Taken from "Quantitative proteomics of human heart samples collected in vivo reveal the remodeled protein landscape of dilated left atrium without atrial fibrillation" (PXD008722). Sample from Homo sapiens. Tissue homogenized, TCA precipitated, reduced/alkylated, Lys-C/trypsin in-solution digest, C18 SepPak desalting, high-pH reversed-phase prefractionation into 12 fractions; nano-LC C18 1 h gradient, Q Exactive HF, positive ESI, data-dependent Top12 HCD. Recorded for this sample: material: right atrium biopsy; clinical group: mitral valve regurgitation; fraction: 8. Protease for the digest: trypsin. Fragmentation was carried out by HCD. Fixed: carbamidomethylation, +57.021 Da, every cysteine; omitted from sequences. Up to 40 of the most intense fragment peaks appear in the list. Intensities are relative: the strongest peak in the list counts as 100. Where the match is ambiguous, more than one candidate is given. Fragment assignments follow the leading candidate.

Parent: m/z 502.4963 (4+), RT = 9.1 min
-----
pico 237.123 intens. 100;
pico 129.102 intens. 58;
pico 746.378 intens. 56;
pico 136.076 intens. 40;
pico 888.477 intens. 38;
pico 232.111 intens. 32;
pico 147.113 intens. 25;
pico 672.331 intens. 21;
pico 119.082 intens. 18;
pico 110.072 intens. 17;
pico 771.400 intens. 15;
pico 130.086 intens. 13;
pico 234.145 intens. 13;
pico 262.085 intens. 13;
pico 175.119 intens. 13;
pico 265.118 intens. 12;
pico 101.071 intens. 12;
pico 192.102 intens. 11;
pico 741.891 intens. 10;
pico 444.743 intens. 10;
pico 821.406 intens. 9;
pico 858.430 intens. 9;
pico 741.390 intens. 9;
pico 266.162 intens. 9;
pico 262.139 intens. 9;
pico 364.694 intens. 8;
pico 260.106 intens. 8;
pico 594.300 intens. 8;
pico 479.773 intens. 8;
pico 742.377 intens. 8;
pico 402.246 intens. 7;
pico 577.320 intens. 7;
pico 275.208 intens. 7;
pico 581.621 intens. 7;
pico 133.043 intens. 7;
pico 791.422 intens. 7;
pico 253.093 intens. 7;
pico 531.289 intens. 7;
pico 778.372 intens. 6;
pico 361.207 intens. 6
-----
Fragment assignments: 147.113 y1+, 262.139 y2+, 361.207 y3+, 791.422 y7+, 888.477 y8+, 444.743 y8++, 577.320 y10++, 741.390 y13++, 821.406 y14++, 581.621 y15+++, 265.118 b2+, 129.102 y1-H2O+, 130.086 y1-NH3+, 237.123 a2+, 253.093 internal-DH, 262.085 internal-TC, 266.162 internal-HK, 110.072 H immonium, 133.043 C(cam) immonium, 136.076 Y immonium, 741.891 y13++ M+1
Ranking:
- TYTCNVDHKPSNTKVDK, probability 99%
Modifications: only the fixed ones | Formula: C84H135N25O30S | Calculated mass: 2005.9527 Da | Error: +1.7 ppm | Explained intensity: 61% | Backbone bonds with an ion: 9 of 16 | Neutral mass: 2005.956 Da